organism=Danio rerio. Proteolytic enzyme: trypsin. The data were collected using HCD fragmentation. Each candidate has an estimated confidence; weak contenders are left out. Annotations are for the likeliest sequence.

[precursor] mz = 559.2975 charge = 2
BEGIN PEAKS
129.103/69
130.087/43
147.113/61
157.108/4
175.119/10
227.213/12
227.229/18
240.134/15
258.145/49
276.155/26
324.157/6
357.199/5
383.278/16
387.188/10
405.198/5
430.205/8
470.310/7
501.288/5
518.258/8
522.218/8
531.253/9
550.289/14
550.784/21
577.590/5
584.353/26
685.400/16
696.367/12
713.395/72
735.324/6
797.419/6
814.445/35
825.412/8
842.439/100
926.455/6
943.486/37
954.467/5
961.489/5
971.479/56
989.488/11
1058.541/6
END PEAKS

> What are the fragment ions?
129.103 = y1-H2O | 130.087 = y1-NH3 | 147.113 = y1 | 258.145 = y2-H2O | 276.155 = y2 | 357.199 = b6++ | 383.278 = b3 | 387.188 = y3-H2O | 405.198 = y3 | 470.310 = b4 | 550.289 = parent-H2O++ | 550.784 = parent-NH3++ | 584.353 = b5 | 685.400 = a6 | 696.367 = b6-NH3 | 713.395 = b6 | 735.324 = y6 | 814.445 = a7 | 825.412 = b7-NH3 | 842.439 = b7 | 943.486 = y8-H2O | 961.489 = y8 | 971.479 = b8

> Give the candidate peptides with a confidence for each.
RLLSNEEEK
Probability correct: 0.99

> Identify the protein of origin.
Cyclin-G-associated kinase isoform X1 (gak, A0ACD6B7L2), residues 70 to 78.

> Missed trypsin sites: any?
1; cleavage was missed after R1.

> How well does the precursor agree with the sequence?
The theoretical value, m/z 559.2960, yields a relative error of +2.6 ppm.

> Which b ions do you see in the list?
b3, b4, b5, b6, b7 and b8.